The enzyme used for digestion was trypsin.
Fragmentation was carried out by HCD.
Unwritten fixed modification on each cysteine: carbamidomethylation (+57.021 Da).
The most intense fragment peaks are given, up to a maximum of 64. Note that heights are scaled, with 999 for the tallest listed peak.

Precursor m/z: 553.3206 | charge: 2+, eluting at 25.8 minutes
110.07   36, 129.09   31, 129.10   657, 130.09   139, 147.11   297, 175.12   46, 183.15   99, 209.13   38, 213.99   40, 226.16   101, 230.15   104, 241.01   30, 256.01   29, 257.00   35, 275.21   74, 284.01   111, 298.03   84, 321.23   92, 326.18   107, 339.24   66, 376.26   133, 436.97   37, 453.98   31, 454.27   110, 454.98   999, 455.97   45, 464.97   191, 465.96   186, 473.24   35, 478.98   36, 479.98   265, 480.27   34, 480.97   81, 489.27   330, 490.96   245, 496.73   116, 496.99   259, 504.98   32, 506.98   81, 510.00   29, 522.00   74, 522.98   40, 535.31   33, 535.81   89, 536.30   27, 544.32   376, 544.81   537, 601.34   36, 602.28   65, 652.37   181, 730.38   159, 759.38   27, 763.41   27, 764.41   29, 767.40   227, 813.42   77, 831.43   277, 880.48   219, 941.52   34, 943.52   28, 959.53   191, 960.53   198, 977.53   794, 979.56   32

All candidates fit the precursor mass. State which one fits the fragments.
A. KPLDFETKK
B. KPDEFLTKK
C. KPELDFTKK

A, which is KPLDFETKK.

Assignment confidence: almost certain, 99%
Fragment assignments:
y1+	147.11
y2+	275.21
y3+	376.26
y5+	652.37
y6+	767.40
y7+	880.48
y8+	977.53
y8++	489.27
b2+	226.16
b3+	339.24
b4+	454.27
b5+	601.34
b6+	730.38
b7+	831.43
b8+	959.53
b8++	480.27
y1-H2O+	129.10
y1-NH3+	130.09
b2-NH3+	209.13
b3-H2O+	321.23
b7-H2O+	813.42
b8-H2O+	941.52
p-H2O++	544.32
p-NH3++	544.81
internal TK	230.15
internal PLD	326.18
internal PLDF	473.24
b8+ 13C	960.53